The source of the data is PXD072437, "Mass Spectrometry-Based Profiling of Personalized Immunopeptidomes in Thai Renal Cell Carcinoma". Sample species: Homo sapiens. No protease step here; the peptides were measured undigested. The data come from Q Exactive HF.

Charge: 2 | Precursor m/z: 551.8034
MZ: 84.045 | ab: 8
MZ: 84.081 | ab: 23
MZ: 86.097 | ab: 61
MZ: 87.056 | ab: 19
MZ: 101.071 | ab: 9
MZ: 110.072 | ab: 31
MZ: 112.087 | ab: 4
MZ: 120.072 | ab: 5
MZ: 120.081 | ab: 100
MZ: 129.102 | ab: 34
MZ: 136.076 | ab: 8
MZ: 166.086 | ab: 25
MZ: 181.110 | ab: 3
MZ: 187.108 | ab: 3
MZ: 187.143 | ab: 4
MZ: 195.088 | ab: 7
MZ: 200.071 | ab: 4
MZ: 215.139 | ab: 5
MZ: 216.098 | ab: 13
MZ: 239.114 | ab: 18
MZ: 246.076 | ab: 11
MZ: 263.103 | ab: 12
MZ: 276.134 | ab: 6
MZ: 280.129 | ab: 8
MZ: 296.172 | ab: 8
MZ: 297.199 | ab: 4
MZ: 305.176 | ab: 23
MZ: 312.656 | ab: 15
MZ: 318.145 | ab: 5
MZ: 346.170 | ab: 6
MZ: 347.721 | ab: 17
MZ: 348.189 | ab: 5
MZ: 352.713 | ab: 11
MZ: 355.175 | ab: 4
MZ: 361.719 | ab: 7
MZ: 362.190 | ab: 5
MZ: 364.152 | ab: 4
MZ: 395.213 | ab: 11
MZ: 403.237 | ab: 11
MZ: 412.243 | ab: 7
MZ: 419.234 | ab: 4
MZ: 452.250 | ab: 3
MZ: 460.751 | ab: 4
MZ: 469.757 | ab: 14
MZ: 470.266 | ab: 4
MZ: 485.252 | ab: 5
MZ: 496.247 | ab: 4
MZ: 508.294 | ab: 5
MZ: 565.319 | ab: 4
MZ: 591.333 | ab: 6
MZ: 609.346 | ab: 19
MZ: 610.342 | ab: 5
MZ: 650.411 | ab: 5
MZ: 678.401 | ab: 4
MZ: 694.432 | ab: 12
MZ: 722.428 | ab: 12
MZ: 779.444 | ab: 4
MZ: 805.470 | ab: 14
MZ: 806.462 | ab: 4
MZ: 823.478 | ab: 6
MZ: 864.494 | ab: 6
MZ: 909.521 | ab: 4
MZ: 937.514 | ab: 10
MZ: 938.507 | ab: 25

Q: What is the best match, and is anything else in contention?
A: {"THRITITNF": "99%"}

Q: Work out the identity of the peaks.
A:
  86.097 Imm-L/I
  87.056 Imm-N
  110.072 Imm-H
  112.087 Imm-R-NH3
  120.081 Imm-F
  166.086 y1+
  187.143 int IT-CO
  215.139 int IT
  216.098 int TN
  239.114 b2+
  263.103 y2-NH3+
  280.129 y2+
  296.172 b5-H2O++
  305.176 b5++
  352.713 b6-H2O++
  361.719 b6++
  364.152 y3-NH3+
  395.213 b3+
  403.237 b7-H2O++
  412.243 b7++
  460.751 b8-NH3++
  508.294 b4+
  591.333 b5-H2O+
  609.346 b5+
  694.432 a6+
  722.428 b6+
  805.470 b7-H2O+
  823.478 b7+
  864.494 y7+
  909.521 a8+
  937.514 b8+

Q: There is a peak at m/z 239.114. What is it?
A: The annotation at m/z 239.114 is b2+, which stands for the first 2 residues (TH), charge 1+.

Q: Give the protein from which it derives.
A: Serine/threonine-protein kinase 40 (STK40, Q8N2I9), residues 209 to 217.